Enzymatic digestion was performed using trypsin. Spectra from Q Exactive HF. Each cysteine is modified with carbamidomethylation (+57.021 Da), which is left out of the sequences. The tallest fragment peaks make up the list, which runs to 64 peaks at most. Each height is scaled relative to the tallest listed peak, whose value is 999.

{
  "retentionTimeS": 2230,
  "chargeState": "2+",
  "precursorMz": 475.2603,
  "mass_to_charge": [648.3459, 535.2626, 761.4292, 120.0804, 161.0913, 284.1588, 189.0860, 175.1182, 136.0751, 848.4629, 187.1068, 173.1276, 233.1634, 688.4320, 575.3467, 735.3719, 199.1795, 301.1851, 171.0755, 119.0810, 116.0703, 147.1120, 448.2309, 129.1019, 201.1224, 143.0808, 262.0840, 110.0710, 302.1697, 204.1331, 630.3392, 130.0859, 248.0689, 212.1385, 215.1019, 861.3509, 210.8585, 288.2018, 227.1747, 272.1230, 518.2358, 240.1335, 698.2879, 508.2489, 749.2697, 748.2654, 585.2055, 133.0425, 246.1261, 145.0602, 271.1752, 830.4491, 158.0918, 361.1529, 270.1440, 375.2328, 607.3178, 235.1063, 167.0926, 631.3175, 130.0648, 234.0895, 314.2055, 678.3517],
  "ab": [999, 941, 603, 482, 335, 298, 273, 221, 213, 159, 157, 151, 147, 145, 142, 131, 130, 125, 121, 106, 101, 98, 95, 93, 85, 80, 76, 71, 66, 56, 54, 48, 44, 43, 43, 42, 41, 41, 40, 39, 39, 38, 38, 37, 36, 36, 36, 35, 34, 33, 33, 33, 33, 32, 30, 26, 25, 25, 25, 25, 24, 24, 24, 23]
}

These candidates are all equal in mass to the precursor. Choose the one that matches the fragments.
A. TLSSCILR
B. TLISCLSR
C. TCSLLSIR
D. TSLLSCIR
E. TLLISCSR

D, TSLLSCIR. b and y ions matched to peaks: 6 for A, 5 for B, 6 for C, 9 for D and 3 for E.

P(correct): 99%
Fragment assignments:
133.0425: imm C(cam)
158.0918: y1-NH3
161.0913: a2
171.0755: b2-H2O
173.1276: SL-CO internal
175.1182: y1
189.0860: b2
199.1795: LL-CO internal
201.1224: SL internal
227.1747: LL internal
248.0689: SC internal
271.1752: y2-NH3
284.1588: b3-H2O
288.2018: y2
302.1697: b3
314.2055: SLL internal
361.1529: LSC internal
448.2309: y3
518.2358: y4-NH3
535.2626: y4
630.3392: y5-H2O
631.3175: y5-NH3
648.3459: y5
761.4292: y6
830.4491: y7-H2O
848.4629: y7